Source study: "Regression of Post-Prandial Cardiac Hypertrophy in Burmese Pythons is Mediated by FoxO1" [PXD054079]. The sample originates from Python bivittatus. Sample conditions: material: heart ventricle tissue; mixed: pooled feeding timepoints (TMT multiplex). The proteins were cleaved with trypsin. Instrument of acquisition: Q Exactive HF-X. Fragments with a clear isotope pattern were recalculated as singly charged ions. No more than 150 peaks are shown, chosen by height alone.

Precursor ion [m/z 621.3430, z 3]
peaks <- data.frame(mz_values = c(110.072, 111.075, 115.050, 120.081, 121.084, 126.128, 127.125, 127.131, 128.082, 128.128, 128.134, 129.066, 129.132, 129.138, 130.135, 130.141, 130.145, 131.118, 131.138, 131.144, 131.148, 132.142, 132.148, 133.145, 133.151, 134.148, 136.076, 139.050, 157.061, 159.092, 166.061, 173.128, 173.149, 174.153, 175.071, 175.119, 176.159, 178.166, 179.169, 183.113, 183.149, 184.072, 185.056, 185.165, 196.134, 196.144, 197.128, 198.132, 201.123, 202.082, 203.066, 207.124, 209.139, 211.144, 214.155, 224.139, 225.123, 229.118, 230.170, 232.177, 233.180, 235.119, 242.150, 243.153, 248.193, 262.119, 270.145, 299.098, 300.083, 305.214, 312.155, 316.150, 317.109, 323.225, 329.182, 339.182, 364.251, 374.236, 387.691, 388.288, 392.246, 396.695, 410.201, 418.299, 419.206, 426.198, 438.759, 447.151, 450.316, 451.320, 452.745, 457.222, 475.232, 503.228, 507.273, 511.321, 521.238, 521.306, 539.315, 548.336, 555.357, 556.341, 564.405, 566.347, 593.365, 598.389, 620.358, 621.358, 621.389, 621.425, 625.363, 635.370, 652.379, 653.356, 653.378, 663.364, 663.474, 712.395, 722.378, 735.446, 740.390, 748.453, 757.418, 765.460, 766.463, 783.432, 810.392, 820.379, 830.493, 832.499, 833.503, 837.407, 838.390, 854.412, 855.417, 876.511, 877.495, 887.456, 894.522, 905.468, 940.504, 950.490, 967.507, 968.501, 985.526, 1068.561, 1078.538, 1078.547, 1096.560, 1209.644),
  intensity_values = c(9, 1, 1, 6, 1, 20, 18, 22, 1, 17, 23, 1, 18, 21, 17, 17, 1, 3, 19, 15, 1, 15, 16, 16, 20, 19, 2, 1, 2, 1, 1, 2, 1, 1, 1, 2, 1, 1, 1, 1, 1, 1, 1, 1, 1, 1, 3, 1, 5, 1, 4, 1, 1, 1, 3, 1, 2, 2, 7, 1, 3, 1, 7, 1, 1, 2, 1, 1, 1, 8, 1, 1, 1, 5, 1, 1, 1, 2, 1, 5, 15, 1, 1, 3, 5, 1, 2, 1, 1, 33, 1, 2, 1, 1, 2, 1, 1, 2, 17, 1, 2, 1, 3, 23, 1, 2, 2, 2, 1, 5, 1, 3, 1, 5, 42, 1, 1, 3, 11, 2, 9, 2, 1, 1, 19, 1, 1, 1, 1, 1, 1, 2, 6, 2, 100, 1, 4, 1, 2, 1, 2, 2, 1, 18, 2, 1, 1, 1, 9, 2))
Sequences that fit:
1. [TMTpro]-SFNSDLQLSDK[TMTpro]: almost certain, 99%
Mods: a TMTpro tag on the N-terminus and a TMTpro tag on K11
Calculated monoisotopic mass: 1861.0078 Da
Error: -0.4 ppm
Intensity explained: 85%
From protein: Titin (TTN, A0A9F5I8Y1)
Taxon: Python bivittatus
Neutral mass: 1861.007 Da
Marked peaks: 855.417 b5 | 653.378 y3 | 451.320 y1 | 566.347 y2 | 128.134 tag reporter | 127.131 tag reporter | 129.138 tag reporter | 133.151 tag reporter | 126.128 tag reporter | 131.138 tag reporter | 766.463 y4 | 134.148 tag reporter | 127.125 tag reporter | 129.132 tag reporter | 968.501 b6 | 130.135 tag reporter | 130.141 tag reporter | 539.315 b2 | 128.128 tag reporter | 133.145 tag reporter | 132.148 tag reporter | 132.142 tag reporter | 131.144 tag reporter | 392.246 b1 | 722.378 b4-H2O | 740.390 b4 | 1096.560 b7 | 305.214 tag ion | 242.150 internal LQ | 838.390 b5-NH3 | 120.081 Imm-F | 201.123 internal LS | 653.356 b3 | 877.495 y5-NH3 | 203.066 internal SD | 214.155 internal LQ-CO | 712.395 a4 | 635.370 y3-H2O | 837.407 b5-H2O | 438.759 y5-H2O²⁺ | 894.522 y5 | 940.504 a6 | 262.119 internal FN | 748.453 y4-H2O | 950.490 b6-H2O | 229.118 internal DL | 521.306 b2-H2O | 173.128 internal LS-CO | 1209.644 b8 | 175.071 internal SD-CO | 511.321 a2 | 185.056 internal SD-H2O | 625.363 a3 | 1068.561 a7 | 202.082 internal NS | 184.072 internal NS-H2O | 329.182 internal QLS | 317.109 internal NSD | 299.098 internal NSD-H2O | 364.251 a1 | 1078.547 b7-H2O | 876.511 y5-H2O | 548.336 y2-H2O | 183.113 internal LS-H2O | 316.150 internal SDL | 243.153 internal LQ iso1 | 121.084 Imm-F iso1 | 131.148 tag reporter | 130.145 tag reporter